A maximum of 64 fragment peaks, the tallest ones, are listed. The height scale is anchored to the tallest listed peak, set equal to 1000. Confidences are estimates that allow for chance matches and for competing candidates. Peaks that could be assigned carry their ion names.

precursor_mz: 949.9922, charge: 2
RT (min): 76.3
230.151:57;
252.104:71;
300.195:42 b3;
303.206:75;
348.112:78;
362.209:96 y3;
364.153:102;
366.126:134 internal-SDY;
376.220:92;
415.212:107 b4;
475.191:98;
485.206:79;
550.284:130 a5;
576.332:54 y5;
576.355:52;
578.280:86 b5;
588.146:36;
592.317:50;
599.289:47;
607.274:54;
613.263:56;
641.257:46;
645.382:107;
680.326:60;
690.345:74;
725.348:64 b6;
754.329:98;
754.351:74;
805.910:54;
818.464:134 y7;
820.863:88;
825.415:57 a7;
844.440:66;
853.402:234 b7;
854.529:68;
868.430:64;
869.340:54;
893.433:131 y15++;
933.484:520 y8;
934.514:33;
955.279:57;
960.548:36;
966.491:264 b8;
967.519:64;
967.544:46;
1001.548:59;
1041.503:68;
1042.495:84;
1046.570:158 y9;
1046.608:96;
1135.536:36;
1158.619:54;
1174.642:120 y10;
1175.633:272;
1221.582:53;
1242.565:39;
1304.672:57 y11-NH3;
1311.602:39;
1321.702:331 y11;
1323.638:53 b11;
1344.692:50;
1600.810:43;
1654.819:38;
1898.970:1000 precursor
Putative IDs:
1. IVSDYFQLDIETLQSK - 99%
Bonds covered: 10 of 15 | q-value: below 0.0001 | Protein's organism: Flavobacterium johnsoniae | Order not fixed by the main ion series: V2-S3, I10-E11, T12-L13, Q14-K16

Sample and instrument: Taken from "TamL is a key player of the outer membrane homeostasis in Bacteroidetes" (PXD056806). organism=Flavobacterium johnsoniae. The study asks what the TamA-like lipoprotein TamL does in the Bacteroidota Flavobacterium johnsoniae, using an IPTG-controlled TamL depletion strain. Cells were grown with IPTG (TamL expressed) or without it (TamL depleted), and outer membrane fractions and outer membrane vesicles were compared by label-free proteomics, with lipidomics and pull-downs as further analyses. Conditions of this sample: medium: CYE medium. Cleaved with trypsin. MS/MS acquired on timsTOF Pro.